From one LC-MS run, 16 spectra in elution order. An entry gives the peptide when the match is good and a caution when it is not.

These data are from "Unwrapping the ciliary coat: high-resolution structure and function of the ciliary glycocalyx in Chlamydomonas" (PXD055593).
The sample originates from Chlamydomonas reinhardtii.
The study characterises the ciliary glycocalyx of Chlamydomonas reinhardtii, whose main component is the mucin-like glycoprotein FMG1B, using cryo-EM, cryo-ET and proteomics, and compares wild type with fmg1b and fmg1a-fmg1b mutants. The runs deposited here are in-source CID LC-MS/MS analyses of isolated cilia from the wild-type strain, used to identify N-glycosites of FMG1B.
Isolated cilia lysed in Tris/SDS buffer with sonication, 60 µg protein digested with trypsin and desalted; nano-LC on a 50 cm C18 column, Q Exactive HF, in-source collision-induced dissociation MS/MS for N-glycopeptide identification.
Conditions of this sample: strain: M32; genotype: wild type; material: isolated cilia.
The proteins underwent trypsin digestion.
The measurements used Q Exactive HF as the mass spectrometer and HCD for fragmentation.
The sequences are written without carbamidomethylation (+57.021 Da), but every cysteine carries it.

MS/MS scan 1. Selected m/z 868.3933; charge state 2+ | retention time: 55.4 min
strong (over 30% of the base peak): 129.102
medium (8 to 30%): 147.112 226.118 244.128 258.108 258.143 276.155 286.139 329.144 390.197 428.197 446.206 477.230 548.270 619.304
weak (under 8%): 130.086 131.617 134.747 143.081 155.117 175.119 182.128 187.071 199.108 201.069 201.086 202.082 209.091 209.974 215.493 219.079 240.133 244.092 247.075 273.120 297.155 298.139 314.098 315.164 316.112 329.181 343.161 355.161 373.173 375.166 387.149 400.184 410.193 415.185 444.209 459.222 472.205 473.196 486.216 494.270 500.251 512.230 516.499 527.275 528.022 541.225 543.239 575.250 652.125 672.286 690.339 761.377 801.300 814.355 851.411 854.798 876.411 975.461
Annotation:
y1	147.112
y2	276.155
y3	390.197
y4	477.230
y5	548.270
y6	619.304
y7	690.339
y8	761.377
y9	876.411
y10	975.461
b2	247.075
b3	375.166
b4	446.206
b5	575.250
y1-H2O	129.102
y1-NH3	130.086
y2-H2O	258.143
y3-NH3	373.173
y4-H2O	459.222
b4-H2O	428.197
a2	219.079
int(DAA)	258.108
int(ASN)	273.120
int(DAV)	286.139
int(DKA)	315.164
int(AED)	316.112
int(DAAA)	329.144
int(KAE)	329.181
int(AEDA)	387.149
int(EDAV)	415.185
int(DKAE)	444.209
Sequence: MDKAEDAVDAAAASNEK
How sure: confident, 99%
Mods: none; Intensity explained: 63%

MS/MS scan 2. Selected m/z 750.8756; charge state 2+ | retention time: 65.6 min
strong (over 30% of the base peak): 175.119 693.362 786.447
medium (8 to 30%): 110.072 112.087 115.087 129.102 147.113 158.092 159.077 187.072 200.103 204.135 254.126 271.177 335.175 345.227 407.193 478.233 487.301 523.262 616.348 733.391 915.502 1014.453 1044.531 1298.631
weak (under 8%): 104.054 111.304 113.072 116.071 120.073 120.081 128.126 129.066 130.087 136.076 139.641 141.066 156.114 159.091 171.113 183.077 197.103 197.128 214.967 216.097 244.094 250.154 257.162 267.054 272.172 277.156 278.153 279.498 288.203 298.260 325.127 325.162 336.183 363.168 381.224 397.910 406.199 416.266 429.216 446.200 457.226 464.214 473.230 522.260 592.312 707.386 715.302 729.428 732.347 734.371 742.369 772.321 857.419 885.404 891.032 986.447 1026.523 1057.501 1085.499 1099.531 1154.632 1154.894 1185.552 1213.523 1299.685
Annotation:
y1	175.119
y2	288.203
y3	416.266
y4	487.301
y5	616.348
y6	729.428
y7	786.447
y8	915.502
y9	1044.531
y13++	693.362
b2	187.072
b3	244.094
b7	715.302
b8	772.321
b9	885.404
b10	1014.453
b11	1085.499
y1-NH3	158.092
y2-NH3	271.177
y9-H2O	1026.523
y10-NH3++	592.312
a2	159.077
a3	216.097
a9	857.419
parent-NH3++	742.369
int(AG)	129.066
int(GL)	171.113
int(AQ)	200.103
imm R-NH3	112.087
Sequence: DAGGREEGLEAQLR
How sure: confident, 99%
Mods: none; Intensity explained: 53%

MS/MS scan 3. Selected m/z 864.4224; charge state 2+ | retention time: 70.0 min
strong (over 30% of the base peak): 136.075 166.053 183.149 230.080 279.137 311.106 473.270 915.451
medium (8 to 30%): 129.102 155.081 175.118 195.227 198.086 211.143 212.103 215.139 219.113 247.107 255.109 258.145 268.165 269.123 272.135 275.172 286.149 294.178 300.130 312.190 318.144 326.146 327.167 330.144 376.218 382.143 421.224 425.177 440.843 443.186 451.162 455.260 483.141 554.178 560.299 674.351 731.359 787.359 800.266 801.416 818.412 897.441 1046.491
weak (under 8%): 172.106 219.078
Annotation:
y2	275.172
y3	376.218
y4	473.270
y5	560.299
y7	674.351
y8	731.359
y9	818.412
y10	915.451
y11	1046.491
y1-H2O	129.102
y2-NH3	258.145
y4-H2O	455.260
y10-H2O	897.441
a3	172.106
int(GGP)	212.103
int(GPI)	268.165
int(GGGP)	269.123
int(PIT-H2O)	294.178
int(PIT)	312.190
int(PTQ)	327.167
int(PSGGGS)	443.186
Sequence: AAGGGGPITMPSGGGSPTQK
How sure: probable, 90%
Mods: none; Intensity explained: 33%

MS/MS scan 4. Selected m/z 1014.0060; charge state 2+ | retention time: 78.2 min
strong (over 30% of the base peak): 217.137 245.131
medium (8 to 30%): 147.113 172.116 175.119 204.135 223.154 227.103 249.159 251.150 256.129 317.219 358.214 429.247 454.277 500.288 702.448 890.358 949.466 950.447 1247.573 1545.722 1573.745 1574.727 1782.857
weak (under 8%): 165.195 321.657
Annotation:
y1	147.113
y2	204.135
y3	317.219
y4	454.277
y16	1782.857
b2	245.131
b3	358.214
b11	1247.573
b14	1573.745
a2	217.137
int(HI-CO)	223.154
int(HI)	251.150
Sequence: MLIYGGDERPDTPQHIGK
How sure: probable, 90%
Mods: none; Intensity explained: 62%

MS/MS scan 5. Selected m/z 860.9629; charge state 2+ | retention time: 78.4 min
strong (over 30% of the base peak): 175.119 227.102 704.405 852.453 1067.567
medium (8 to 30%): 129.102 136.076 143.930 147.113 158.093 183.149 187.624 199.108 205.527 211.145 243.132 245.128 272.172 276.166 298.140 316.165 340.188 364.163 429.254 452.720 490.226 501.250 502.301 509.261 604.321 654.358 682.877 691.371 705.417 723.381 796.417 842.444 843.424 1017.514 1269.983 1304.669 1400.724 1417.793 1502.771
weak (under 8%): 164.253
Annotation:
y1	175.119
y2	276.166
y6	704.405
y9	1067.567
y12++	691.371
b2	211.145
b3	340.188
b6	654.358
b9	1017.514
b9++	509.261
b13++	723.381
y1-NH3	158.093
a2	183.149
parent-NH3++	852.453
int(PE-CO)	199.108
int(PE)	227.102
int(PF)	245.128
int(PEA)	298.140
int(PFA)	316.165
int(PHE)	364.163
Sequence: LPEASRPHEPFALTR
How sure: probable, 90%
Mods: none; Intensity explained: 66%

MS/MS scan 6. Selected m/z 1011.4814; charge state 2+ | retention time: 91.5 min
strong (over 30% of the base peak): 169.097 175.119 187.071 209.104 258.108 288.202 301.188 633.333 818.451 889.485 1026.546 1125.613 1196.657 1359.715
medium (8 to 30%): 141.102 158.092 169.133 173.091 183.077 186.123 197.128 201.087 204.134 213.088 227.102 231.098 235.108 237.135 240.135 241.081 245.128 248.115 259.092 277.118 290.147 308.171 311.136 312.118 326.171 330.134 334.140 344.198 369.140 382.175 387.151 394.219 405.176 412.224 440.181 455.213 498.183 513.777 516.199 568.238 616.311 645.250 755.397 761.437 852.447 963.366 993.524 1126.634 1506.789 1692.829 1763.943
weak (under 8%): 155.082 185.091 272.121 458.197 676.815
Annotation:
y1	175.119
y2	290.147
y5	633.333
y6	761.437
y7	818.451
y8	889.485
y9	1026.546
y9++	513.777
y10	1125.613
y11	1196.657
y12	1359.715
y13	1506.789
y15	1692.829
b2	259.092
b3	330.134
b4	387.151
b5	516.199
y1-NH3	158.092
y5-NH3	616.311
b2-H2O	241.081
b3-H2O	312.118
b4-H2O	369.140
b5-H2O	498.183
b6-H2O	645.250
a2	231.098
int(EA-CO)	173.091
int(EA-H2O)	183.077
int(GK)	186.123
int(GE)	187.071
int(EA)	201.087
int(HA)	209.104
int(YA)	235.108
int(VH)	237.135
int(PF)	245.128
int(EAG)	258.108
int(EF)	277.118
int(AVH)	308.171
int(FY)	311.136
int(GEF)	334.140
int(PFV)	344.198
int(FYA)	382.175
int(HAGK)	394.219
int(AGEF)	405.176
int(EFY)	440.181
Sequence: EEAGEFYAVHAGKPFVDR
How sure: probable, 90%
Mods: none; Intensity explained: 73%

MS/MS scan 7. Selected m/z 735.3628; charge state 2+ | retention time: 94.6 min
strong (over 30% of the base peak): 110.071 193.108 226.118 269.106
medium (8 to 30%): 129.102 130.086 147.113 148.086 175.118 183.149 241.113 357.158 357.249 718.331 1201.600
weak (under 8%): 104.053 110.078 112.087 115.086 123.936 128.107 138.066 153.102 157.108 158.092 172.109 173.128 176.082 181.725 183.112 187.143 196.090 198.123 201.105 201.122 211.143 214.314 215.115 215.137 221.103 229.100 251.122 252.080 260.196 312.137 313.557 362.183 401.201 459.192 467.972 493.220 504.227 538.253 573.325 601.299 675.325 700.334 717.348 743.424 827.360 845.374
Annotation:
y1	147.113
y2	260.196
y3	357.249
y5	573.325
y7	743.424
y11	1201.600
y11++	601.299
b2	269.106
y1-H2O	129.102
y1-NH3	130.086
a2	241.113
int(TEGI)	401.201
int(PMTE)	459.192
imm M	104.053
imm H	110.071
Sequence: HMPMTEGITDPLK
How sure: confident, 99%
Mods: none; Intensity explained: 34%

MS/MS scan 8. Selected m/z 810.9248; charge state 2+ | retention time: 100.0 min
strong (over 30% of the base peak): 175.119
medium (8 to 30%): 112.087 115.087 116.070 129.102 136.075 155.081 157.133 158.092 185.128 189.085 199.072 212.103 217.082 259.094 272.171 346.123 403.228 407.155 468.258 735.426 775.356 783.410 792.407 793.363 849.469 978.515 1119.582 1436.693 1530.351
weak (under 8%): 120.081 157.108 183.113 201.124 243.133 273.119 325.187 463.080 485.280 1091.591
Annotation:
y1	175.119
y6	735.426
y7	849.469
y8	978.515
y9	1091.591
b2	185.128
y1-H2O	157.108
y1-NH3	158.092
a2	157.133
int(NPL)	325.187
int(SEE)	346.123
imm R-NH3	112.087
Sequence: ALSEELENPLNVHR
How sure: probable, 90%
Mods: none; Intensity explained: 45%

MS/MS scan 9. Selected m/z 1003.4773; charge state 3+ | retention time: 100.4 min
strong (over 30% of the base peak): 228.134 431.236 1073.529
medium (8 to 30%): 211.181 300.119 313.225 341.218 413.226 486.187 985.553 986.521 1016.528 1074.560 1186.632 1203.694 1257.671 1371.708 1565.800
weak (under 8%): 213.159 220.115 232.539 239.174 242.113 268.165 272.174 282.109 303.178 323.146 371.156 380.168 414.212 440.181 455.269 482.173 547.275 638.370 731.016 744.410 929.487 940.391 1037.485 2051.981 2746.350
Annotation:
y3	303.178
y4	431.236
y7	744.410
y9	929.487
y10	1016.528
y11	1073.529
y12	1186.632
y13	1257.671
y14	1371.708
y16	1565.800
y21	2051.981
b3	228.134
b4	341.218
y4-H2O	413.226
y4-NH3	414.212
a4	313.225
int(PSD-H2O)	282.109
int(PSD)	300.119
int(HNA)	323.146
int(PSDA)	371.156
int(GHNA)	380.168
int(PSDAD)	486.187
Sequence: AVGLPSDADMGNSEVGHNALGSGQVVDQGAR
How sure: probable, 90%
Mods: none; Intensity explained: 75%

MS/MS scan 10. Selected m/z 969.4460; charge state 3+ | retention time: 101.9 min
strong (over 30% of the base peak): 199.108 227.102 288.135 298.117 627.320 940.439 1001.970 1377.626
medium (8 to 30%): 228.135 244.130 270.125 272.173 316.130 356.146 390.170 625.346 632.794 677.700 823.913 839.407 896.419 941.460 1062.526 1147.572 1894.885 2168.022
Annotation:
y5	627.320
y7	839.407
y8	940.439
y12	1377.626
y14++	823.913
b2	316.130
b2-H2O	298.117
a2	288.135
int(EPE)	356.146
Sequence: EWAPEYEPEEIRPPQDTPDVHSER
How sure: probable, 90%
Mods: none; Intensity explained: 39%

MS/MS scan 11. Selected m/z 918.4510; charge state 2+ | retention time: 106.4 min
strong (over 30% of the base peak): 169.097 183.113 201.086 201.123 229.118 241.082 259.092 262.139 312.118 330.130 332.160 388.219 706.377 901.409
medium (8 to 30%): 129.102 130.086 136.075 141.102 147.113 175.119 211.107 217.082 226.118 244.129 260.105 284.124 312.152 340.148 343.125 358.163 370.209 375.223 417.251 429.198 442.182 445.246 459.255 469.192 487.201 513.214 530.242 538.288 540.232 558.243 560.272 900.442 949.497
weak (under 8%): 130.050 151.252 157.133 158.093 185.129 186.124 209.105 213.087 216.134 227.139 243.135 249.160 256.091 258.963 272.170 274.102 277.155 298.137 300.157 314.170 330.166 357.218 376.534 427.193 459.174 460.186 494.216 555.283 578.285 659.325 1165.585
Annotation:
y1	147.113
y2	262.139
y3	375.223
y4	538.288
y6	706.377
y9	949.497
y11	1165.585
b2	229.118
b3	358.163
b4	487.201
b5	558.243
y1-H2O	129.102
y1-NH3	130.086
y2-H2O	244.129
y3-H2O	357.218
b2-H2O	211.107
b3-H2O	340.148
b4-H2O	469.192
b5-H2O	540.232
a2	201.123
a3	330.166
a5	530.242
int(SEG-H2O)	256.091
int(SEG)	274.102
int(EEA-H2O)	312.118
int(EAI)	314.170
int(EEA)	330.130
int(PAY)	332.160
int(VEEA)	429.198
int(PAYL)	445.246
int(PAYLD)	560.272
imm Y	136.075
Sequence: EVEEAISEGSVPAYLDK
How sure: confident, 99%
Mods: none; Intensity explained: 51%

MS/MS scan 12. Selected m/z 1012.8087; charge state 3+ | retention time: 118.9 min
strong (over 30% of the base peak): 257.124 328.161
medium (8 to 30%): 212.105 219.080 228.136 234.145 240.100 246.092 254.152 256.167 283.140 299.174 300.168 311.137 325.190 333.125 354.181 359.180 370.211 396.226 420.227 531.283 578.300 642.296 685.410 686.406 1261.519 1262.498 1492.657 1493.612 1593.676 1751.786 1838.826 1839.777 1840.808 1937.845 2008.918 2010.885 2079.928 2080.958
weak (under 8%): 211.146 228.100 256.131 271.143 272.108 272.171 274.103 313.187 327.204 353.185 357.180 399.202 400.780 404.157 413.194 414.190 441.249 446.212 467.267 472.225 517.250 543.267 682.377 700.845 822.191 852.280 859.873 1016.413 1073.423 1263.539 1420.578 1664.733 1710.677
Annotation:
y2	234.145
y3	420.227
y5	578.300
y12	1492.657
y13	1593.676
y14	1664.733
y17	1937.845
y18	2008.918
y19	2079.928
b3	257.124
b4	328.161
b5	441.249
b3-NH3	240.100
b4-NH3	311.137
a4	300.168
int(AAI)	256.167
int(QAA)	271.143
int(DGT)	274.103
int(NLA)	299.174
int(AAIA)	327.204
int(SMN)	333.125
int(SATP)	357.180
int(NLAA)	370.211
int(SMNL)	446.212
Sequence: GQAAIASMNLAAVSSATPCRPCEDGTWSK
How sure: probable, 90%
Mods: only the fixed ones; Intensity explained: 44%

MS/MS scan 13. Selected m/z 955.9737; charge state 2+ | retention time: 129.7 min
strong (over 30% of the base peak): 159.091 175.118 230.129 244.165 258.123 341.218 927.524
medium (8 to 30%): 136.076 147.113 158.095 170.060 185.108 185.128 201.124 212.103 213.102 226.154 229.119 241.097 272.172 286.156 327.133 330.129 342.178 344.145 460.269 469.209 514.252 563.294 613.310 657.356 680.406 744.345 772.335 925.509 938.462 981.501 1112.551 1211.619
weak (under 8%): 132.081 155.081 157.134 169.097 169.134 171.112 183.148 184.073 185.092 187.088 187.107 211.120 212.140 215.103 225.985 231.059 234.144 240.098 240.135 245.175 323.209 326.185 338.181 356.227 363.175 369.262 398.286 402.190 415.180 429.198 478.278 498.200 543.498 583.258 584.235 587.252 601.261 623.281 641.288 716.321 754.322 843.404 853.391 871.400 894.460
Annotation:
y1	147.113
y2	244.165
y3	341.218
y4	478.278
y8	894.460
y9	981.501
y10	1112.551
y11	1211.619
b2	258.123
b5	601.261
y2-H2O	226.154
y3-H2O	323.209
y4-H2O	460.269
b5-H2O	583.258
a2	230.129
int(DDV)	330.129
int(VTH)	338.181
int(LDD)	344.145
int(ALDD)	415.180
int(DDVV)	429.198
imm W	159.091
Sequence: WALDDVVMSSEVTHPPK
How sure: confident, 99%
Mods: none; Intensity explained: 44%

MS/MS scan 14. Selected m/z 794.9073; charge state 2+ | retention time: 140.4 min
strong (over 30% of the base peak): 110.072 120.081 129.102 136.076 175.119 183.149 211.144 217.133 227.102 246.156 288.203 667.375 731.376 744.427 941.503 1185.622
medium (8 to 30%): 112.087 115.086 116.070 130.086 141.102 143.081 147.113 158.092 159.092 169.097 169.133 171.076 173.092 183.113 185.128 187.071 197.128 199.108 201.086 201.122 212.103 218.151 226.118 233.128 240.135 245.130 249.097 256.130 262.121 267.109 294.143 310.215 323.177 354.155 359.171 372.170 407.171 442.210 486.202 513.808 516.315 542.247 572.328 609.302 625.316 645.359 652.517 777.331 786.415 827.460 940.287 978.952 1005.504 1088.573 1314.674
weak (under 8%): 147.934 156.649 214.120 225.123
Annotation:
y1	175.119
y2	288.203
y4	516.315
y5	645.359
y6	744.427
y8	1005.504
y10++	625.316
b2	211.144
y1-NH3	158.092
y7-CH4SO	827.460
y8-CH4SO	941.503
y9-CH4SO	1088.573
y10-CH4SO	1185.622
y11-CH4SO	1314.674
a2	183.149
int(PFN)	359.171
imm R-NH3	112.087
imm F	120.081
Sequence: LPEPFNM[+15.9949]VEVELR
How sure: confident, 99%
Mods: oxidation on M7; Intensity explained: 37%

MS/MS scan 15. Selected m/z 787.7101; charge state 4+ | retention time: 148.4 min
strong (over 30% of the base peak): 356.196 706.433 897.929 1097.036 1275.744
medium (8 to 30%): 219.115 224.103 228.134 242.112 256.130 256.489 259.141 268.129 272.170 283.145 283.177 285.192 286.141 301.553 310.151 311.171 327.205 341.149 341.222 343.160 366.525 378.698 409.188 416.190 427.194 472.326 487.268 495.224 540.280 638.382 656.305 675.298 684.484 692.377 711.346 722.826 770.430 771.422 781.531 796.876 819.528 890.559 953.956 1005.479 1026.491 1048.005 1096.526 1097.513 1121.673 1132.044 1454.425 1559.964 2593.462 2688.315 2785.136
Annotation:
y4	472.326
y6	684.484
y7	781.531
y10	1121.673
y12	1275.744
y12++	638.382
b3	310.151
b7	711.346
int(GKP)	283.177
int(VGK)	285.192
int(VQV)	327.205
int(PNE)	341.149
int(DVQ)	343.160
int(PGPNE)	495.224
Sequence: ATHTDGKPLLLDVQVVGKPGPNEPVIAILR
How sure: possible, 60%

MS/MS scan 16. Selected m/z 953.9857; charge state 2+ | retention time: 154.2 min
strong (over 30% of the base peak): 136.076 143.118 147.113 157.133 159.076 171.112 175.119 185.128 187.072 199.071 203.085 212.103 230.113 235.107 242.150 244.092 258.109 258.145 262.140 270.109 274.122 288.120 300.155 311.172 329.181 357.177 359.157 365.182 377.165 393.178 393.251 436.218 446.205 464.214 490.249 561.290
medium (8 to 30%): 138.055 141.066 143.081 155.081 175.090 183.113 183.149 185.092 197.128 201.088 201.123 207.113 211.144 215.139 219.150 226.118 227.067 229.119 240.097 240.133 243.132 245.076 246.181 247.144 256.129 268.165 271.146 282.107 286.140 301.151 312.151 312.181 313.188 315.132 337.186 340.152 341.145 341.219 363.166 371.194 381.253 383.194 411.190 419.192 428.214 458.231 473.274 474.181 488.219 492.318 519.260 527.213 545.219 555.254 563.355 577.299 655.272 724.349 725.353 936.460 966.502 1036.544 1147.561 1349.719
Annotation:
y1	147.113
y2	246.181
y3	393.251
y4	492.318
y5	563.355
b2	187.072
b3	244.092
b4	357.177
b5	488.219
y11-NH3	1147.561
a2	159.076
a4	329.181
Sequence: ADGIMAALQADTGEAVFVK
How sure: confident, 99%
Mods: none; Intensity explained: 17%